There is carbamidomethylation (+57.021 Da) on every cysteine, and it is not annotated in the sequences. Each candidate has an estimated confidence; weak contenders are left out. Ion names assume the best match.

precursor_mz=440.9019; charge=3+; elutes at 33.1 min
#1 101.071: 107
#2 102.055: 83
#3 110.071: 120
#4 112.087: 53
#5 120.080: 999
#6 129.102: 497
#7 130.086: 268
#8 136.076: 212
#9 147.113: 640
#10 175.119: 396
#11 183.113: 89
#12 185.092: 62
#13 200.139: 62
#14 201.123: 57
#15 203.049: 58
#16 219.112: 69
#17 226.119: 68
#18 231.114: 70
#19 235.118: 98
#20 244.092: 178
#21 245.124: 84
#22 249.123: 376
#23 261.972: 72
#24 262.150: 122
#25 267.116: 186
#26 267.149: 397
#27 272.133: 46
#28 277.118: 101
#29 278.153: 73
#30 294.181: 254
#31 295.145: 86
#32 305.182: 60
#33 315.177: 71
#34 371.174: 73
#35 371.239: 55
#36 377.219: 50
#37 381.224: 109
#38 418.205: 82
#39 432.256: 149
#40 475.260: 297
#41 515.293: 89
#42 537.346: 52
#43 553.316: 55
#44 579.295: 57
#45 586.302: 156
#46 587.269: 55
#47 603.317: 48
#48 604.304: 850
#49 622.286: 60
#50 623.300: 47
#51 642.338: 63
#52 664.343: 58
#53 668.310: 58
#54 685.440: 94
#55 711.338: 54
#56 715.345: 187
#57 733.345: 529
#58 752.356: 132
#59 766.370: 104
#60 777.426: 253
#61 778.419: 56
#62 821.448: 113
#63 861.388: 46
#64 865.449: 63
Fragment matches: 147.113 is y1, 381.224 is y3, 553.316 is y5, 778.419 is y7, 865.449 is y8, 604.304 is y11++, 129.102 is y1-H2O, 130.086 is y1-NH3, 267.149 is y2-NH3, 664.343 is y6-NH3, 623.300 is b6-NH3, 201.123 is a2, 101.071 is Imm-Q, 110.071 is Imm-H
Proposed peptide: LDQVSPQTAPHK
Confidence: 0.99
Mods: none
Elemental formula: C57H93N17O19
Monoisotopic mass: 1319.6834 Da
Mass error: +0.4 ppm
Share of listed intensity explained: 33%
Bond coverage: 6 of 11
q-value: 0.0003
Source protein: Ferrochelatase (g.25504, A0A1B6EV39)
Precursor neutral mass: 1319.684 Da
Order not fixed by the main ion series: D2-V4, P6-Q7, T8-A9, P10-H11

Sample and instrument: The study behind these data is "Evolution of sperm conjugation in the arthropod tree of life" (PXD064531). Conditions of this sample: organism: Cuerna striata; material: spermatostyles (pooled from several males); extract: SDS-PAGE gel slice, in-gel tryptic digest; fraction: gel slice 2. The digestion used trypsin. Mass spectrometer used: Orbitrap Fusion Lumos.